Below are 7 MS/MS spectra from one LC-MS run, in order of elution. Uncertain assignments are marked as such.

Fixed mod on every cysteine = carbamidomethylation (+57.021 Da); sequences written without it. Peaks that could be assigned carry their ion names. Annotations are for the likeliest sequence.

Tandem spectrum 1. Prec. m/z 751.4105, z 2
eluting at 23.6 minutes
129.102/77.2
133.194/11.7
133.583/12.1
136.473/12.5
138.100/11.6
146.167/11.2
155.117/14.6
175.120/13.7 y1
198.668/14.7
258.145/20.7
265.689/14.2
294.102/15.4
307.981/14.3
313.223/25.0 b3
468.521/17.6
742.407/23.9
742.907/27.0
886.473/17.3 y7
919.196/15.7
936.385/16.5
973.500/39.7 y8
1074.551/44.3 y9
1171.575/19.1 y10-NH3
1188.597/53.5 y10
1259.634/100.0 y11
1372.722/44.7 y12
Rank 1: KLANTSNELNQIR at M+1 [very high]

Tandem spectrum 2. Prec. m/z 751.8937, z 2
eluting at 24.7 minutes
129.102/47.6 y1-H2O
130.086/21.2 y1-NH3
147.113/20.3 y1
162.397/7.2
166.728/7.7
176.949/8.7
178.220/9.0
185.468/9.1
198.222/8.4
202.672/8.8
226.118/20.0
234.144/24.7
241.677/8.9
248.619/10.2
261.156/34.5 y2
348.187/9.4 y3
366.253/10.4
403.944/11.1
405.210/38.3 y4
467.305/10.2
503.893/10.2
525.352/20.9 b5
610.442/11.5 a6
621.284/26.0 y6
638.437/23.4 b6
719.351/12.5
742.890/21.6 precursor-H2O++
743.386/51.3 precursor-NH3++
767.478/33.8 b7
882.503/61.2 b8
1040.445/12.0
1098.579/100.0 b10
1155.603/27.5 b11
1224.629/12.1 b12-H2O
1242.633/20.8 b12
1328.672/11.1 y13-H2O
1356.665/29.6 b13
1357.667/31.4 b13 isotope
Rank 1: RVGIVIEDTDGSNK [very high]

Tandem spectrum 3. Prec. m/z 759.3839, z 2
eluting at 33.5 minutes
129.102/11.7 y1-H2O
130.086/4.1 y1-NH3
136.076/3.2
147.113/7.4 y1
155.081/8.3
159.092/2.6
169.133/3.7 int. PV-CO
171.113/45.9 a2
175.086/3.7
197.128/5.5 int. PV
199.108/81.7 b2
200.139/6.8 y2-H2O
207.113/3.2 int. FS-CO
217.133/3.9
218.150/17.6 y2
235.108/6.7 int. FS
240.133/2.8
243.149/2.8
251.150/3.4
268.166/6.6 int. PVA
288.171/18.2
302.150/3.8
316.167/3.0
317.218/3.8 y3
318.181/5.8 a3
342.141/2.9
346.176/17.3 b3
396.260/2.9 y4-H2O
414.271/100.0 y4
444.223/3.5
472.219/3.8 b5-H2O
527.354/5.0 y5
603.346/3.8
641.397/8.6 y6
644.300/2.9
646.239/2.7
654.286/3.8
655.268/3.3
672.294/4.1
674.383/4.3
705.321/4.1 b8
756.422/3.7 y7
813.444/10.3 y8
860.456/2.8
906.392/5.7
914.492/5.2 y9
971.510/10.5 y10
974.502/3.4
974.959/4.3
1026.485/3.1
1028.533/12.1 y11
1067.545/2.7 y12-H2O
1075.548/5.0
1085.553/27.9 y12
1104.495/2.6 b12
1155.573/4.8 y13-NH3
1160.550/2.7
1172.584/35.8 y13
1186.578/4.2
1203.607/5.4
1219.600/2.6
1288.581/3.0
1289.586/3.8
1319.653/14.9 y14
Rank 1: [Delta:H(2)C(2)]-TAFSGGGTGDNIPVAK [high]

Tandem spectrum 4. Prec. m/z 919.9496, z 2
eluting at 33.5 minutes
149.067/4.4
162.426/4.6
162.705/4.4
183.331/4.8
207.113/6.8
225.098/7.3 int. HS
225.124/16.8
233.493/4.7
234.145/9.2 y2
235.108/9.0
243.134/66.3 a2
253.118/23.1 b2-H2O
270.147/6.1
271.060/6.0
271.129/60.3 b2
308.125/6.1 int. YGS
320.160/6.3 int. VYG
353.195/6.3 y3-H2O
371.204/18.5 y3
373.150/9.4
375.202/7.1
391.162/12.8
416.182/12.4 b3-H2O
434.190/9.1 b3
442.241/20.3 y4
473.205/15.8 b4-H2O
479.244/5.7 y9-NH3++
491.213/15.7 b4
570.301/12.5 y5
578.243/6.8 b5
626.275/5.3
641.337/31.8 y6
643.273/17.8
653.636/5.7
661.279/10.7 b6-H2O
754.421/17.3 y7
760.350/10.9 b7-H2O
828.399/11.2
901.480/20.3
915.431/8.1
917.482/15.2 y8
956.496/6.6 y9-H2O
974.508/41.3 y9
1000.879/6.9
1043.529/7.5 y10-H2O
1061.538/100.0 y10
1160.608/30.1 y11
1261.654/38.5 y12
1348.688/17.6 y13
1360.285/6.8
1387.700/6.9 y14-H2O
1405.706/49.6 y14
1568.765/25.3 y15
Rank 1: [Acetyl]-EVYGSTVSGYIAQAHSK [moderate]

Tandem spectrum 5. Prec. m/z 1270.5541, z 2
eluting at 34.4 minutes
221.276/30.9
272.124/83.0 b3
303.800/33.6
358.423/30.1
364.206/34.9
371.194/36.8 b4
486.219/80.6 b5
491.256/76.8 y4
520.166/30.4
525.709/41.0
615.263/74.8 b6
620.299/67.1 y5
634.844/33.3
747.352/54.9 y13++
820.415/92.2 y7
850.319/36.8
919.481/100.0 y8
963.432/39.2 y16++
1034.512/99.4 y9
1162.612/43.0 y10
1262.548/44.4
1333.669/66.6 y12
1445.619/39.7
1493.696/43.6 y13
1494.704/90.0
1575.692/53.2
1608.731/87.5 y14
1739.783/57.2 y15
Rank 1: [Delta:H(2)C(2)]-TGSVDEWMDCGNKDVTVETNTR [high]

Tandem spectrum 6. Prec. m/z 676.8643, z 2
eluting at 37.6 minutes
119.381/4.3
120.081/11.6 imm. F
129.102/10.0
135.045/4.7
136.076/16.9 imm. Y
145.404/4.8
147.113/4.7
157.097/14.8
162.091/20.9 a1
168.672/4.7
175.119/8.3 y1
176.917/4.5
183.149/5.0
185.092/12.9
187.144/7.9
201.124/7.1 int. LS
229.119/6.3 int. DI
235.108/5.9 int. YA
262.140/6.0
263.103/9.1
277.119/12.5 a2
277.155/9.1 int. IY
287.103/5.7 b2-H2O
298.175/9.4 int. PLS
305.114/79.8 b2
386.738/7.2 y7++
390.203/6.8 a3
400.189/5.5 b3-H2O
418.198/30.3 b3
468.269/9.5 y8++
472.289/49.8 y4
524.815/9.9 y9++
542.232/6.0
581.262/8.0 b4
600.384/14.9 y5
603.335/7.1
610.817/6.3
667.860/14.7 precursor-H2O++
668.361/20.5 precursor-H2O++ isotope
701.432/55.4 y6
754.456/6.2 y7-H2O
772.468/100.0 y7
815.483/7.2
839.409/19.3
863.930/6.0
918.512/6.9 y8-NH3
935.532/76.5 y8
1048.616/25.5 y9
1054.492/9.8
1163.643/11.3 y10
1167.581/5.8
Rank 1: [Acetyl]-FDIYATKPLSR [high]

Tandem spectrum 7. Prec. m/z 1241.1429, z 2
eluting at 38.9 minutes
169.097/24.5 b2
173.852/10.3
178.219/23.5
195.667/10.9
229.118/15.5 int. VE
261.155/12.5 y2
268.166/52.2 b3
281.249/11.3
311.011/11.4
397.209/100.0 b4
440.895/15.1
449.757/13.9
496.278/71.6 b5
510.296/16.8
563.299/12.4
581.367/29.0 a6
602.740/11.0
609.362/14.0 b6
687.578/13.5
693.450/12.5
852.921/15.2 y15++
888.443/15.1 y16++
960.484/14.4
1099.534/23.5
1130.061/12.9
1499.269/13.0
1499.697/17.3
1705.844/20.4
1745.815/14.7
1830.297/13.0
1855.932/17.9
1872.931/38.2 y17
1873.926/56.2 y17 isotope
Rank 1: PAVEVLPAPVNSSGIHFYNDLNK [high]

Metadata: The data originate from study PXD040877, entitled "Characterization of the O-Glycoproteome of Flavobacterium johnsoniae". The sample originates from Flavobacterium johnsoniae UW101. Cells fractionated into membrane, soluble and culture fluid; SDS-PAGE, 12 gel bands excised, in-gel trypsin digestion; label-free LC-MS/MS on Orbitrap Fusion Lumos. Experimental condition: strain: UW101; extract: SDS-PAGE gel bands, trypsin digest. Digestion: trypsin. Note that the instrument was Orbitrap Fusion Lumos.